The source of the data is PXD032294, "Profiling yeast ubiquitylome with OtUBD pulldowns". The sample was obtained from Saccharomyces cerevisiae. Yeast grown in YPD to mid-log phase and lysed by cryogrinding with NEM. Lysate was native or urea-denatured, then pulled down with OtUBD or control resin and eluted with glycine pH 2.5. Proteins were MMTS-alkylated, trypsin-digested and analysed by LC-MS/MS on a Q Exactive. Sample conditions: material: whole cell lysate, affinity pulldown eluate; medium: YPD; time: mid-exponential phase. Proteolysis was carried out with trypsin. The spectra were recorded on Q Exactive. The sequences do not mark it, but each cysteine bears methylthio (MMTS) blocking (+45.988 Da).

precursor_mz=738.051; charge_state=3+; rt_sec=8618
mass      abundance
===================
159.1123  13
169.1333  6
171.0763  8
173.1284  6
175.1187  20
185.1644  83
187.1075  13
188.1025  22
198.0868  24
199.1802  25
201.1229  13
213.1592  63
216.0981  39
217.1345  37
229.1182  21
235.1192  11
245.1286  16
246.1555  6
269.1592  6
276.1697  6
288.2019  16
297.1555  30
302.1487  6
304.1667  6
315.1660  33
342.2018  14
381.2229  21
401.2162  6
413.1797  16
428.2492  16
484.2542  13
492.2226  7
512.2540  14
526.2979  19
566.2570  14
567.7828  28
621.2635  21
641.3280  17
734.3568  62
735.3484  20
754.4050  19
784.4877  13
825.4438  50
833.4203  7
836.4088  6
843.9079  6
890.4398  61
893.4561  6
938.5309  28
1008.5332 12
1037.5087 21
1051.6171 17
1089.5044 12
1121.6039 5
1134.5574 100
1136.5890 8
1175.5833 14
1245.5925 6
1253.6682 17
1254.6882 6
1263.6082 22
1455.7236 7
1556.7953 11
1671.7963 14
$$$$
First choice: NTVLIDTSDSDLIALDHELK [99%]
PTMs: none
Molecular formula: C95H158N24O36
Explained intensity: 30%
Cleavages seen: 13 of 19
Taxon: Saccharomyces cerevisiae
Fragment ions: {"a2": 188.10, "b2-H2O": 198.09, "b2": 216.10, "b3-H2O": 297.16, "b3": 315.17, "int(LID)": 342.20, "b4": 428.25, "y4": 526.30, "y5": 641.33, "y6": 754.41, "y7": 825.44, "y15++": 836.41, "y8": 938.53, "y9": 1051.62, "y11": 1253.67, "y13": 1455.72, "y14": 1556.80, "y15": 1671.80}